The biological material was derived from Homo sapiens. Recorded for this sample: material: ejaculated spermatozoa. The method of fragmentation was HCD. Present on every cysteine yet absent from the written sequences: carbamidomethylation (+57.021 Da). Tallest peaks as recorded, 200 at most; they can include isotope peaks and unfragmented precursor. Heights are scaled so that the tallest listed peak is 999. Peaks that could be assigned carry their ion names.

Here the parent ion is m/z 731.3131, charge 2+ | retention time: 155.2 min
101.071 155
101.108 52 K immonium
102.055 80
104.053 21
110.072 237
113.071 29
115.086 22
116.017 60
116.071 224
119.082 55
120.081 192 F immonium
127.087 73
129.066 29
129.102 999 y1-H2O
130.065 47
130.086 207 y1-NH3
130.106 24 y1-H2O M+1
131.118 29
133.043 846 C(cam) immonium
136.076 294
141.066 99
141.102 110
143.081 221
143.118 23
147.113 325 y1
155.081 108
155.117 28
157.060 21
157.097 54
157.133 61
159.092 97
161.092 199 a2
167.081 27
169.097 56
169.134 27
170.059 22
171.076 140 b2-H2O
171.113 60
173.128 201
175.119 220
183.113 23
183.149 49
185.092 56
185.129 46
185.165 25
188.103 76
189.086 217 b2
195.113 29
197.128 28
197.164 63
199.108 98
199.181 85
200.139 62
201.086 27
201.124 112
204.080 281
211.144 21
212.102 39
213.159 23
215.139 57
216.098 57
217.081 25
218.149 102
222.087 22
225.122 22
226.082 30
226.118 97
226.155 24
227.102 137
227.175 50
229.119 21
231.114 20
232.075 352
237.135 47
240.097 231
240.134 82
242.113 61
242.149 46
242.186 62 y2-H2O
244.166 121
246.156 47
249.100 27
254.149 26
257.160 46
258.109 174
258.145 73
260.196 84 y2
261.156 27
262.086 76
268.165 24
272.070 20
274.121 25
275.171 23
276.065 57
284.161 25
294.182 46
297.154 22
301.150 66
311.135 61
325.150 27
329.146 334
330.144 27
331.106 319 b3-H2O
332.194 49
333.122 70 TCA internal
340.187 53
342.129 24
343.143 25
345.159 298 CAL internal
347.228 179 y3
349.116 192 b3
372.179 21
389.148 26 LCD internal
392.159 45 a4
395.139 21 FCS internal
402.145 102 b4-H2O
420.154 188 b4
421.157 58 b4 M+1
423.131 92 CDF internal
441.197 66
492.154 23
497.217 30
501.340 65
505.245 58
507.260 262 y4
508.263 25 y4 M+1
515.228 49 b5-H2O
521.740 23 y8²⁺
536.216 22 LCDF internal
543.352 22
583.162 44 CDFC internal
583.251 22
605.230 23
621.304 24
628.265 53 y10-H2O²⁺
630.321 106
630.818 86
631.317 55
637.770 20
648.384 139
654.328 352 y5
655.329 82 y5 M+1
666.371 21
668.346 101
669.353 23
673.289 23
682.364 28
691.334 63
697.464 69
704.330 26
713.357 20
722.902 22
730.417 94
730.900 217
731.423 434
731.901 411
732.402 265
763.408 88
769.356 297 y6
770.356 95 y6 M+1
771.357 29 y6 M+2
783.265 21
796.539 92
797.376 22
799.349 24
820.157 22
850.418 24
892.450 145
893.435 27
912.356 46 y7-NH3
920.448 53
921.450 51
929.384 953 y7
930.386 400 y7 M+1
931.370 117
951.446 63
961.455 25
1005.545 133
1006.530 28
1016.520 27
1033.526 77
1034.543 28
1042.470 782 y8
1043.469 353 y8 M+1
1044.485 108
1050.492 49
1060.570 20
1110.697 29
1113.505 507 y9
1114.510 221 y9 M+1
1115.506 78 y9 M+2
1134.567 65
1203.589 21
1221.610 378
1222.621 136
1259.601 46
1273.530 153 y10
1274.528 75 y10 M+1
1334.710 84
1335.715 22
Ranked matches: {"STCALCDFCSLK": "99%"}
Modified residues: only the fixed ones; Molecular formula: C59H96N16O21S3; Mass error: +1.3 ppm; Share of listed intensity explained: 46%; Bond coverage: 10 of 11; Protein: Acrosin-binding protein (ACRBP, Q8NEB7); Protein's organism: Homo sapiens; Measured neutral mass: 1460.612 Da; Order taken from the database: S1-T2